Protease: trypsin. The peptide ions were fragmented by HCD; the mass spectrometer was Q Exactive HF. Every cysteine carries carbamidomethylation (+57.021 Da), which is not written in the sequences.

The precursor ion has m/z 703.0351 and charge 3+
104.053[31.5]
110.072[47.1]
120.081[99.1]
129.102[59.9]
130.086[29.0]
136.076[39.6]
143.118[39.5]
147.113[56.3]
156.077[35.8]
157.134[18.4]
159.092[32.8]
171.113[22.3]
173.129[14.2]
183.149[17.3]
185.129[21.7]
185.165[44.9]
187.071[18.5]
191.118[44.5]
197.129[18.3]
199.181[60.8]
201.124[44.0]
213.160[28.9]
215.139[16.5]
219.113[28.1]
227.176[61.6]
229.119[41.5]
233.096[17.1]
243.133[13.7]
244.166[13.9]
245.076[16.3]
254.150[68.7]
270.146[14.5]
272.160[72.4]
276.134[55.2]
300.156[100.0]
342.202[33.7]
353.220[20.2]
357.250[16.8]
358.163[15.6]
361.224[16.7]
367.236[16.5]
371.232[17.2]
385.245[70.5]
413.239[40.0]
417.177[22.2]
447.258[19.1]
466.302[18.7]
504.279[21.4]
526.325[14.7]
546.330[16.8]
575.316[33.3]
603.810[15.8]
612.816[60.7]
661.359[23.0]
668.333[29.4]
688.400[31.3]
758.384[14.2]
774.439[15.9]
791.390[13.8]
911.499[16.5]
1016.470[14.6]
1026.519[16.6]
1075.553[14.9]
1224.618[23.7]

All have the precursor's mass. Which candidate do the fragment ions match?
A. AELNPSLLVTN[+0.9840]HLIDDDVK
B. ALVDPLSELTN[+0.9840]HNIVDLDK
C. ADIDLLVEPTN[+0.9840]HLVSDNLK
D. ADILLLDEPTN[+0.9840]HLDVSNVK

Option D. The counts of b and y ions that match are 1 for A, 2 for B, 3 for C and 14 for D.

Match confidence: firm
Annotated peaks: b3 = 300.156, a3 = 272.160, a4 = 385.245, y11^2 = 612.816, y1-18 = 129.102, y1 = 147.113, immonium H = 110.072, b4 = 413.239, int. DIL = 342.202, y12-18^2 = 668.333, y1-17 = 130.086, y11 = 1224.618, y6 = 661.359, y4 = 447.258, b2 = 187.071, y5 = 546.330, y9 = 1026.519, y8 = 911.499, y7 = 774.439, y11-18^2 = 603.810, int. LDE = 358.163, b5 = 526.325, y14^2 = 791.390